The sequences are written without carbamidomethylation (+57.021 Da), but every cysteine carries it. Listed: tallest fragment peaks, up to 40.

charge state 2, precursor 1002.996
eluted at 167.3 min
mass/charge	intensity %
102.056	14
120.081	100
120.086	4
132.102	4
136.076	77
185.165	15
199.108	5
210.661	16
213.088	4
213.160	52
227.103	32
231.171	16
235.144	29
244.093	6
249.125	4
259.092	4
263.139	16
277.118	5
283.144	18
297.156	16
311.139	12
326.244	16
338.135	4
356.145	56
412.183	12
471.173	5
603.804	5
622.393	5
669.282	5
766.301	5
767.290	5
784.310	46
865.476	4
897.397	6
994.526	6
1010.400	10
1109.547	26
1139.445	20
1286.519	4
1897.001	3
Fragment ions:
| m/z | ion |
|---|---|
| 132.102 | y1 |
| 231.171 | y2 |
| 213.160 | b2 |
| 326.244 | b3 |
| 622.393 | b6 |
| 865.476 | b8 |
| 994.526 | b9 |
| 1109.547 | b10 |
| 185.165 | a2 |
| 199.108 | int(PE-CO) |
| 213.088 | int(DP) |
| 227.103 | int(PE) |
| 235.144 | int(YV-CO) |
| 244.093 | int(QD) |
| 249.125 | int(EF-CO) |
| 259.092 | int(EE) |
| 263.139 | int(YV) |
| 277.118 | int(EF) |
| 283.144 | int(FY-CO) |
| 297.156 | int(PAQ) |
| 311.139 | int(FY) |
| 338.135 | int(PEE-H2O) |
| 356.145 | int(PEE) |
| 412.183 | int(PAQD) |
| 471.173 | int(EDPE) |
| 669.282 | int(PAQDQE) |
| 102.056 | imm E |
| 120.081 | imm F |
| 136.076 | imm Y |
Call: VLLPAQDQEDPEEFYVL, near certain, 99%
Modified residues: none | Elemental formula: C92H137N19O31 | Calculated monoisotopic mass: 2003.9728 Da | Backbone bonds with an ion: 8 of 16 | Taxon: Homo sapiens

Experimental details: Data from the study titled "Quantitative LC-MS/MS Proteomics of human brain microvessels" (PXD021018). Source organism: Homo sapiens. Label-free quantitative proteomics of microvessels isolated from human brain samples to measure drug-metabolizing enzymes, transporters and other proteins for use in physiologically based pharmacokinetic models. The samples are individual donor brains. The sample: material: brain microvessels; extract: tryptic peptides (FASP). enzyme=trypsin. Instrument and fragmentation method: Q Exactive HF, HCD.